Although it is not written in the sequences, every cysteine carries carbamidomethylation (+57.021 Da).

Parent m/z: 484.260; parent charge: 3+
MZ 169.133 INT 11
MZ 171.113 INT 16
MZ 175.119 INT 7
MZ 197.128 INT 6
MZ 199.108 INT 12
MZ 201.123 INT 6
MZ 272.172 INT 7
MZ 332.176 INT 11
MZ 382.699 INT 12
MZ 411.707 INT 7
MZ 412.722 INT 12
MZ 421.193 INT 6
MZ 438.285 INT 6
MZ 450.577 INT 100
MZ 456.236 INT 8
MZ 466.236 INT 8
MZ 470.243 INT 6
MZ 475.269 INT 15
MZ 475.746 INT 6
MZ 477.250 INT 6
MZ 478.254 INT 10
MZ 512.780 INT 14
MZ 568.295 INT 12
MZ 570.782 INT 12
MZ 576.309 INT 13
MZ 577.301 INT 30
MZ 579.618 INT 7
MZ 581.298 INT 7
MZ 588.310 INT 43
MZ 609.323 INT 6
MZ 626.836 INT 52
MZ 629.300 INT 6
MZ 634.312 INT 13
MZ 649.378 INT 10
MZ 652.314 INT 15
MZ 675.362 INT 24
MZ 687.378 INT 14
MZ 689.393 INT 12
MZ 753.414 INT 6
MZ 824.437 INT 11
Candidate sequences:
1. TPVESLHVSQTPR | 99%
Formula: C62H103N19O21; Calculated monoisotopic mass: 1449.7576 Da; Cleavages seen: 10 of 12; Protein's organism: Toxoplasma gondii
Interpreted peaks:
169.133,int(PV-CO)
171.113,a2
175.119,y1
197.128,int(PV)
199.108,b2
201.123,int(SL)
272.172,y2
382.699,b7(2+)
412.722,y7(2+)
450.577,y12(3+)
475.746,b9(2+)
478.254,precursor-H2O(3+)
512.780,y9(2+)
568.295,y10-H2O(2+)
577.301,y10(2+)
581.298,b11-H2O(2+)
588.310,y5
609.323,b6-H2O
626.836,y11(2+)
675.362,y12(2+)
687.378,y6
824.437,y7

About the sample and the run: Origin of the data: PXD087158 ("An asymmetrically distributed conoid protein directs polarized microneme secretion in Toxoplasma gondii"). Source organism: Toxoplasma gondii ME49. Protease for the digest: trypsin.